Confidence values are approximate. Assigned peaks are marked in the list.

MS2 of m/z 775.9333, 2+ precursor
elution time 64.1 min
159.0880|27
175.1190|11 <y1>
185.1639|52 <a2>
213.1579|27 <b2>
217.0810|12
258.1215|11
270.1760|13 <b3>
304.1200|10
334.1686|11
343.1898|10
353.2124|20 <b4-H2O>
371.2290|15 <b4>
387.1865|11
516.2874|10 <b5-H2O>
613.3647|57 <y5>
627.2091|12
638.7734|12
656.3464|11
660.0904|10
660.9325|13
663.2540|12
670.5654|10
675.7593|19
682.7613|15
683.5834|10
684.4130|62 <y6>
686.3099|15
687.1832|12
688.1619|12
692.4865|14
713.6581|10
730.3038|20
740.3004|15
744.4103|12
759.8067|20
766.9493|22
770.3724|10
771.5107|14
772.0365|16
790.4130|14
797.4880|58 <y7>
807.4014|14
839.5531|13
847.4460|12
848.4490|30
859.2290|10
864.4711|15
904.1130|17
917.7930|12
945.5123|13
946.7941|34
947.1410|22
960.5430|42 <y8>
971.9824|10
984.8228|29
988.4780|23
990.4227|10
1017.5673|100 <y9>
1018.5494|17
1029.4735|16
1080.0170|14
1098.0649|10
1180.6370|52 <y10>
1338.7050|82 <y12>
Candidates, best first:
#1 LVGTYGYLAPEVLR: firm
Formula: C73H115N17O20; Monoisotopic mass: 1549.8504 Da; Precursor mass error: +1.0 ppm; Intensity explained: 45%; Bond coverage: 9 of 13; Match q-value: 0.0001; Source protein: Protein kinase (TGME49_239420, S8GQI4); Residues: 418-431; Species: Toxoplasma gondii; Residues whose order the peaks leave open: L1-V2, P10-L13

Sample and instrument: The sample comes from Toxoplasma gondii ME49. Experimental condition: extract: streptavidin enrichment of biotinylated proteins, in-gel tryptic digest. Protease: trypsin.